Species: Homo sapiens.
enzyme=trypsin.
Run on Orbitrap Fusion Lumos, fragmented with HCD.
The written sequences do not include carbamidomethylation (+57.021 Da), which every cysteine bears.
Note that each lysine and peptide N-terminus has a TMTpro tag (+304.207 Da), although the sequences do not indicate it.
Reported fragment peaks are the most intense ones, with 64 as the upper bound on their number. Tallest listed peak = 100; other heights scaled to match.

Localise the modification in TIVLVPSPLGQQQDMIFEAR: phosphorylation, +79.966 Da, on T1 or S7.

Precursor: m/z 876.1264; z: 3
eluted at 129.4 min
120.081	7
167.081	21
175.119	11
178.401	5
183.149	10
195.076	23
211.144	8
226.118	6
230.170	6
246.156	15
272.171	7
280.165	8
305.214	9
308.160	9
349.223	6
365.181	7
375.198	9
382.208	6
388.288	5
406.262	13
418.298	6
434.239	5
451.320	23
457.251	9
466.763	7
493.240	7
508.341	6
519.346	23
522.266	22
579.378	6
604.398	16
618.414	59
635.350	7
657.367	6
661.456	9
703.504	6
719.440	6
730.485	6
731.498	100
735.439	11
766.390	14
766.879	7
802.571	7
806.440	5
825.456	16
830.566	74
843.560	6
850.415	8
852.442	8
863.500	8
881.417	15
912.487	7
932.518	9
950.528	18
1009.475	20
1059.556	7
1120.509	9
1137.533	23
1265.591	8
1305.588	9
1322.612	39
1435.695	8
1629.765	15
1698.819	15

The residue carrying it is S7: TIVLVPS[Phospho]PLGQQQDMIFEAR. Judged by b3 at 618.414, b4 at 731.498 and b5 at 830.566, the fit is to S7 and not to T1.

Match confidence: high
Fragment assignments: 175.119 is y1, 246.156 is y2, 375.198 is y3, 522.266 is y4, 635.350 is y5, 766.390 is y6, 881.417 is y7, 1009.475 is y8, 1137.533 is y9, 1265.591 is y10, 1322.612 is y11, 1435.695 is y12, 766.879 is y13^2, 406.262 is b1, 519.346 is b2, 618.414 is b3, 731.498 is b4, 830.566 is b5, 1120.509 is y9-NH3, 1305.588 is y11-NH3, 1698.819 is y15-H3PO4, 703.504 is a4, 802.571 is a5, 183.149 is internal PL-CO, 211.144 is internal PL, 120.081 is Imm-F, 305.214 is cleaved tag